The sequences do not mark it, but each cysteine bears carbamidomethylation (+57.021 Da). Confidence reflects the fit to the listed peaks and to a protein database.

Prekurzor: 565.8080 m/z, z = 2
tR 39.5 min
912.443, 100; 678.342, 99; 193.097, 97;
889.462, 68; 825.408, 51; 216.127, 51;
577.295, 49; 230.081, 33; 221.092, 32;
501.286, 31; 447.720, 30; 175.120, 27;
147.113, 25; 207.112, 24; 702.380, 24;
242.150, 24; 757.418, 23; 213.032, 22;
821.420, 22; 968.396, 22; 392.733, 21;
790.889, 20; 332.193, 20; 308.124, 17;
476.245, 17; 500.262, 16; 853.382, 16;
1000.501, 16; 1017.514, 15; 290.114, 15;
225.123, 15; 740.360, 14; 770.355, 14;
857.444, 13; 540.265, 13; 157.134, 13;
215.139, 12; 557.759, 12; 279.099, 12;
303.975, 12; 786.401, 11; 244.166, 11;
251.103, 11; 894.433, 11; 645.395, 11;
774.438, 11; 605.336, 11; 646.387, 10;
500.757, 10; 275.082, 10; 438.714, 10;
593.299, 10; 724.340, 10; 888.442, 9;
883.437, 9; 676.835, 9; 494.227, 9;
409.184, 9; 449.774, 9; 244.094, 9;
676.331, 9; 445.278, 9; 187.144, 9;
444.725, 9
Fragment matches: {"y1": 147.113, "b2-17": 225.123, "b2": 242.150, "y3": 332.193, "y4": 445.278, "y9-18(2+)": 500.262, "y9-17(2+)": 500.757, "y6": 645.395, "y7-17": 757.418, "y7": 774.438, "y8": 889.462, "y9-17": 1000.501, "y9": 1017.514}
Proposed sequence: IQDESLINAK, probability 0.99
PTMs: none; Error: +3.1 ppm; Share of listed intensity explained: 19%; Bonds covered: 7 of 9; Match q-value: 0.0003; Taxon: Bos taurus; Residues whose order the peaks leave open: S5-L6, N8-A9
Probably mixed in: GYSFTTTAER, charge 2, m/z 566.77; its peaks: y1 175.120, b2 221.092, b3 308.124, y4 476.245, y5 577.295, y6 678.342, y7 825.408, y8 912.443

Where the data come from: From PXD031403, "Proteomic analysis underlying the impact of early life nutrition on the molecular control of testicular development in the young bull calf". Organism: Bos taurus. Experimental condition: material: testes parenchyma. The proteins underwent trypsin digestion. Measured on Q Exactive (HCD).